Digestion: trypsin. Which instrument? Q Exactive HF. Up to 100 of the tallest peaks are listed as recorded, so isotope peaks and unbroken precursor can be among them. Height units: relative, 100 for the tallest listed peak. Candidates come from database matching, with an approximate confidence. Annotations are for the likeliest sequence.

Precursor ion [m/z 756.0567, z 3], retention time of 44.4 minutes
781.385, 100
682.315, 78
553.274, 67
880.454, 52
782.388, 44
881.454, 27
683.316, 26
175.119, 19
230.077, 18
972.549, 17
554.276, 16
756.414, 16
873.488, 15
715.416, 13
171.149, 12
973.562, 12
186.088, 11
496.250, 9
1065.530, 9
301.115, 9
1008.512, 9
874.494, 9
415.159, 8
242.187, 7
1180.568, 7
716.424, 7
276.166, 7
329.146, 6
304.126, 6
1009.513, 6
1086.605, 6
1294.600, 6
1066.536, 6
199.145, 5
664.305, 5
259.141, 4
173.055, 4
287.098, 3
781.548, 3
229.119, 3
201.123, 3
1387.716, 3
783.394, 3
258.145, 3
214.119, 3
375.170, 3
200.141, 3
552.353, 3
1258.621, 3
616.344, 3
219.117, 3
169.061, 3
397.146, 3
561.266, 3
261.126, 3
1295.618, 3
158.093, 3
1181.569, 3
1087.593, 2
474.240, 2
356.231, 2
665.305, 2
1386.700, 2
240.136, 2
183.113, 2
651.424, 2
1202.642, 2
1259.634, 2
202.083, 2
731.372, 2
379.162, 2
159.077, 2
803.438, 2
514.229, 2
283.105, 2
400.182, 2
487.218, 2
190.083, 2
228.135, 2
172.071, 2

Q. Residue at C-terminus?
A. It is arginine (R).

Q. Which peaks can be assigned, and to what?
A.
  175.119 y1 +R
  276.166 y2 +T
  496.250 y4 +GY
  553.274 y5 +G
  682.315 y6 +E
  781.385 y7 +V
  880.454 y8 +V
  1008.512 y9 +Q
  1065.530 y10 +G
  1180.568 y11 +D
  1294.600 y12 +N
  242.187 b2 +LK
  356.231 b3 +N
  616.344 b5 +LM(ox)
  715.416 b6 +V
  873.488 b8 +SA
  972.549 b9 +V
  1086.605 b10 +N
  1386.700 b13 +DGQ
  158.093 y1-NH3
  259.141 y2-NH3
  664.305 y6-H2O
  552.353 b5-CH4SO
  159.077 internal SA
  171.149 internal VV-CO
  173.055 internal DG
  186.088 internal GQ
  199.145 internal VV
  200.141 internal NL-CO
  201.123 internal VE-CO
  202.083 internal ND-CO
  214.119 internal VN
  228.135 internal NL
  229.119 internal VE
  230.077 internal ND
  240.136 internal VSA-H2O
  258.145 internal VSA
  261.126 internal LM(ox)
  287.098 internal NDG
  301.115 internal DGQ
  329.146 internal VND
  375.170 internal NLM(ox)
  379.162 internal GGYT
  400.182 internal AVND
  415.159 internal NDGQ
  474.240 internal NLM(ox)V
  554.276 y5 isotope
  665.305 y6-H2O isotope
  683.316 y6 isotope
  716.424 b6 isotope
  782.388 y7 isotope
  783.394 y7 2nd isotope
  874.494 b8 isotope
  881.454 y8 isotope
  1009.513 y9 isotope
  1066.536 y10 isotope
  1181.569 y11 isotope
  1387.716 b13 isotope

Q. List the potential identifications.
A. LKNLM(ox)VSAVNDGQVVEGGYTR
Reliability: 99%

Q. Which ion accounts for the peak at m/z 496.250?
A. At m/z 496.250: y4, corresponding to the last 4 residues (GYTR), charge 1+.

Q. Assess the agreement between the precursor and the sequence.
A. The deviation from the calculated m/z of 756.0547 is +2.6 ppm.

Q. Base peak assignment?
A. m/z 781.385 = y7; the last 7 residues (VEGGYTR), charge 1+.

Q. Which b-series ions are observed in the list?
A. b2, b3, b5, b6, b8, b9, b10 and b13.